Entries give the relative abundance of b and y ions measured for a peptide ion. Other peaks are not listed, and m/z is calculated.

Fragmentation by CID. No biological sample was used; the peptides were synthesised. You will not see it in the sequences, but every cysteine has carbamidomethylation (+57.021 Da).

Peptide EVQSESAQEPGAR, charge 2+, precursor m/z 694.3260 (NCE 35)
	229.12=8 b2
	246.16=7 y2
	303.18=14 y3
	329.17=3 y6^2+
	357.18=48 b3
	364.69=1 y7^2+
	400.23=1000 y4
	408.20=54 y8^2+
	444.21=20 b4
	472.73=2 y9^2+
	516.24=7 y10^2+
	529.27=476 y5
	573.25=111 b5
	580.27=297 y11^2+
	629.80=8 y12^2+
	657.33=261 y6
	660.28=59 b6
	728.37=200 y7
	731.32=69 b7
	815.40=615 y8
	859.38=173 b8
	944.44=98 y9
	988.42=474 b9
	1031.48=240 y10
	1085.47=10 b10
	1142.50=13 b11
	1159.53=27 y11
	1213.53=37 b12

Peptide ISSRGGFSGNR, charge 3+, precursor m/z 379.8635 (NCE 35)
	145.08=2 y2^2+
	175.12=2 y1
	201.12=45 b2
	217.11=19 y4^2+
	222.63=2 b4^2+
	251.14=1 b5^2+
	279.65=2 b6^2+
	288.16=2 b3
	289.16=6 y2
	290.65=6 y5^2+
	319.16=2 y6^2+
	346.18=32 y3
	353.19=18 b7^2+
	396.70=4 b8^2+
	425.72=6 y8^2+
	433.22=39 y4
	444.26=5 b4
	469.23=305 y9^2+
	501.28=1 b5
	512.75=1000 y10^2+
	558.30=3 b6
	580.28=3 y5
	637.31=1 y6
	694.33=1 y7
	705.37=12 b7
	792.40=1 b8
	849.42=1 b9
	850.43=1 y8

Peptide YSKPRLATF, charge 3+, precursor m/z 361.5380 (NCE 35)
	166.09=171 y1
	190.10=1 b3^2+
	238.63=1 b4^2+
	251.10=27 b2
	267.13=17 y2
	304.18=1 y5^2+
	316.68=5 b5^2+
	338.17=2 y3
	352.71=11 y6^2+
	373.22=6 b6^2+
	379.20=1 b3
	408.74=52 b7^2+
	416.76=24 y7^2+
	451.26=35 y4
	459.26=1000 b8^2+
	607.36=1 y5
	632.35=1 b5
	704.41=3 y6
	745.44=1 b6
	816.47=1 b7

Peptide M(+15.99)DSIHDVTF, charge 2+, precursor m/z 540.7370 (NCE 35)
	166.09=265 y1
	263.07=88 b2
	267.13=506 y2
	300.63=5 b5^2+
	350.10=25 b3
	358.14=48 b6^2+
	366.19=20 y6^2+
	366.20=20 y3
	407.67=97 b7^2+
	409.71=15 y7^2+
	458.20=1000 b8^2+
	463.19=41 b4
	467.22=139 y8^2+
	481.23=36 y4
	600.24=62 b5
	618.29=89 y5
	715.27=50 b6
	731.37=40 y6
	814.34=812 b7
	818.40=81 y7
	915.39=773 b8
	933.43=33 y8

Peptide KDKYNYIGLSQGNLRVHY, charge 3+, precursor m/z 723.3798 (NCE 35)
	244.13=47 b2
	268.15=5 b4^2+
	287.66=7 y4^2+
	319.14=87 y2
	325.17=15 b5^2+
	344.20=32 y5^2+
	372.22=39 b3
	401.22=17 y6^2+
	418.21=74 y3
	429.73=14 y7^2+
	463.24=42 b7^2+
	493.76=67 y8^2+
	535.29=68 b4
	537.28=166 y9^2+
	548.30=54 b9^2+
	574.31=244 y4
	591.81=58 b10^2+
	593.82=90 y10^2+
	622.33=336 y11^2+
	649.33=175 b5
	678.87=230 y12^2+
	684.35=56 b12^2+
	687.39=236 y5
	741.37=101 b13^2+
	760.40=88 y13^2+
	801.44=133 y6
	812.39=121 b6
	817.43=288 y14^2+
	858.46=398 y7
	875.97=298 b15^2+
	898.96=358 y15^2+
	925.48=1000 b7
	925.50=1000 b16^2+
	963.01=493 y16^2+
	982.50=116 b8
	986.52=194 y8
	994.03=258 b17^2+
	1020.52=850 y17^2+
	1073.55=209 y9
	1095.58=104 b9
	1182.62=48 b10
	1186.63=10 y10
	1243.65=81 y11
	1310.67=4 b11
	1356.74=20 y12
	1367.70=3 b12
	1519.80=2 y13
	1594.82=3 b14